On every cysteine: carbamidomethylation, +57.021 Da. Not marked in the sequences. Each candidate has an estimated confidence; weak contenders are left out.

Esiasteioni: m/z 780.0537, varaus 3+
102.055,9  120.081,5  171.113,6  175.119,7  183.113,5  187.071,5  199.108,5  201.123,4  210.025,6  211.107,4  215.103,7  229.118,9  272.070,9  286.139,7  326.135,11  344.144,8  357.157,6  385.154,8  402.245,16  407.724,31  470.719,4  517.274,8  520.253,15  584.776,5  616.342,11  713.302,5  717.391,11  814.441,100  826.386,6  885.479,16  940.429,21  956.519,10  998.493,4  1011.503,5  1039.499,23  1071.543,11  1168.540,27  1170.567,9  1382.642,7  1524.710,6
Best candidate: CQ(-17.03)LGDRLNVEVDAAPTVDLNR, probability 75%
Measured neutral mass: 2337.139 Da
Explained peaks:
| m/z | ion |
|---|---|
| 102.055 | Imm-E |
| 171.113 | internal LG |
| 175.119 | y1 |
| 183.113 | internal TV-H2O |
| 187.071 | internal DA |
| 199.108 | internal PT |
| 201.123 | internal TV |
| 211.107 | internal VE-H2O |
| 215.103 | internal VD |
| 229.118 | internal VE |
| 272.070 | b2 |
| 286.139 | internal LGD |
| 326.135 | internal EVD-H2O |
| 344.144 | internal EVD |
| 357.157 | b6^2+ |
| 385.154 | b3 |
| 402.245 | y3 |
| 407.724 | y7^2+ |
| 470.719 | b8^2+ |
| 517.274 | y4 |
| 520.253 | b9^2+ |
| 584.776 | b10^2+ |
| 616.342 | y5 |
| 713.302 | b6 |
| 717.391 | y6 |
| 814.441 | y7 |
| 826.386 | b7 |
| 885.479 | y8 |
| 940.429 | b8 |
| 956.519 | y9 |
| 1011.503 | a9 |
| 1039.499 | b9 |
| 1071.543 | y10 |
| 1168.540 | b10 |
| 1382.642 | b12 |
| 1524.710 | b14 |

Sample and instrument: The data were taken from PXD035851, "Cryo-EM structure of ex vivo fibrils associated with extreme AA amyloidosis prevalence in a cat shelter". Sample source (organism): Felis catus. The sample: strain: domestic short hair; material: kidney; health: AA amyloidosis with renal failure; setting: animal shelter. Peptides were generated by digestion with trypsin. MS/MS on Q Exactive, fragmentation by HCD.